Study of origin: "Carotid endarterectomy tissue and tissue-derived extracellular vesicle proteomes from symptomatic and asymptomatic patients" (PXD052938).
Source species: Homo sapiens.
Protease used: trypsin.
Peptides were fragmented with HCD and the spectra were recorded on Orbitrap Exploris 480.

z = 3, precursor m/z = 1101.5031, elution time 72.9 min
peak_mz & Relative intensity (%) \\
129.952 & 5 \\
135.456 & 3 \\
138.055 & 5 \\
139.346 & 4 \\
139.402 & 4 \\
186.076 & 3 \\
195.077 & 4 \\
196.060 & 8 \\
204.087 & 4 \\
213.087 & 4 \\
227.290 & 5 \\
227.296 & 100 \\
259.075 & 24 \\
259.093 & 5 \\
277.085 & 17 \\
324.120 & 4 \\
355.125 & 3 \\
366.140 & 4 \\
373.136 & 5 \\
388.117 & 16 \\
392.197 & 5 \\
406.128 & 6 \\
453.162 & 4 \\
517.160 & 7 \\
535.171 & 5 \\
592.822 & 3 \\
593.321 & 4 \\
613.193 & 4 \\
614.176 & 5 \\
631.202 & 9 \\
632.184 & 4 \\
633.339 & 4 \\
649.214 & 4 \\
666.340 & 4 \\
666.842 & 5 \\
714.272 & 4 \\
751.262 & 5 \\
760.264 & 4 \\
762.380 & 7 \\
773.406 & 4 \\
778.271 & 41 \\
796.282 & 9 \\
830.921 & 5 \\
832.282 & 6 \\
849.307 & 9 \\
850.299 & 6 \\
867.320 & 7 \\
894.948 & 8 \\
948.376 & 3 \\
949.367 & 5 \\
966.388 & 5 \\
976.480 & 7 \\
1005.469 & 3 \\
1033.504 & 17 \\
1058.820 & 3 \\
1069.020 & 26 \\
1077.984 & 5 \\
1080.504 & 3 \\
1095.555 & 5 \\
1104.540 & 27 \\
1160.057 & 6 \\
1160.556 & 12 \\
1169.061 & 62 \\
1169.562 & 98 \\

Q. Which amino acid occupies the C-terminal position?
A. Residue: lysine (K).

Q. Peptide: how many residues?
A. Residues: 28.

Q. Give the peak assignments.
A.
1169.562,y20(2+) 13C
1169.061,y20(2+)
778.271,b6-H2O
1104.540,y19(2+)
1069.020,y18(2+)
259.075,b2-H2O
277.085,b2
1033.504,y17(2+)
388.117,b3-H2O
1160.556,y20-NH3(2+)
796.282,b6
631.202,b5-H2O
849.307,b7-H2O
894.948,y15(2+)
517.160,b4-H2O
976.480,y16(2+)
867.320,b7
762.380,y6
1160.057,y20-H2O(2+)
406.128,b3
850.299,b7-NH3
259.093,internal EE
830.921,y14(2+)
949.367,b8-NH3
966.388,b8
535.171,b4
666.842,y11(2+) 13C
392.197,y3
373.136,internal EEN
666.340,y11(2+)
773.406,y13(2+)
633.339,y5
213.087,b2-CH4SO
649.214,b5
632.184,b5-NH3
355.125,internal EEN-H2O
1005.469,y8
948.376,b8-H2O

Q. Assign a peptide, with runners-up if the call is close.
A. EM(+15.99)EENFAVEAANYQDTIGRLQDEIQNMK
Certainty: high, 99%
Close rivals: nothing close

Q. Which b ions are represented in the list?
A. b2, b3, b4, b5, b6, b7 and b8.

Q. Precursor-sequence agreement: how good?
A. Calculated m/z 1101.5029 implies an error of +0.2 ppm.